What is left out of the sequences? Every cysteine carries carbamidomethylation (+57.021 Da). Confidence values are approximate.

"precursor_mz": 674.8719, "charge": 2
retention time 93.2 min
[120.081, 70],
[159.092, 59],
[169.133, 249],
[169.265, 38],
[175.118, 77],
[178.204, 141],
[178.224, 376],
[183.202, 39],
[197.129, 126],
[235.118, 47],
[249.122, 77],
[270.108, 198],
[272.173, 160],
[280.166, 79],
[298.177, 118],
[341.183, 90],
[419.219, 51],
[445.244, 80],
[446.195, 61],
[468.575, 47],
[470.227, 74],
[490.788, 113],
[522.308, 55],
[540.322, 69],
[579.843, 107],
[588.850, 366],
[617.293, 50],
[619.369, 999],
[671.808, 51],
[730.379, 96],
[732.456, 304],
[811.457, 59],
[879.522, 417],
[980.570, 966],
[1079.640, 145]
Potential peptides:
  GDPVTFLPHLPR [99%]
PTMs: none | Molecular formula: C63H97N17O16 | Mass error: -0.5 ppm | Bonds covered: 8 of 11 | Protein match: E3 ubiquitin-protein ligase RNF213 (RNF213, Q63HN8) | Residues: 4720-4731 | Protein's organism: Homo sapiens | Measured neutral mass: 1347.729 Da | Peptide ends: one end was not made by the enzyme
Ion assignments: {"immonium F": 120.081, "int PV-CO": 169.133, "y1": 175.118, "int PV": 197.129, "int PH": 235.118, "int TF": 249.122, "b3": 270.108, "y2": 272.173, "int PVT-H2O": 280.166, "int PVT": 298.177, "int PVTF": 445.244, "b5": 470.227, "y8++": 490.788, "y9++": 540.322, "y10-H2O++": 579.843, "y10++": 588.850, "b6": 617.293, "y5": 619.369, "b7": 730.379, "y6": 732.456, "y7": 879.522, "y8": 980.570, "y9": 1079.640}

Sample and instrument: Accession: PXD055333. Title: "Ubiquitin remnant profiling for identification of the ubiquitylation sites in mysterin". Species: Homo sapiens. Protein cleavage by trypsin. Fragmentation was carried out by HCD, with Orbitrap Fusion Lumos as the instrument.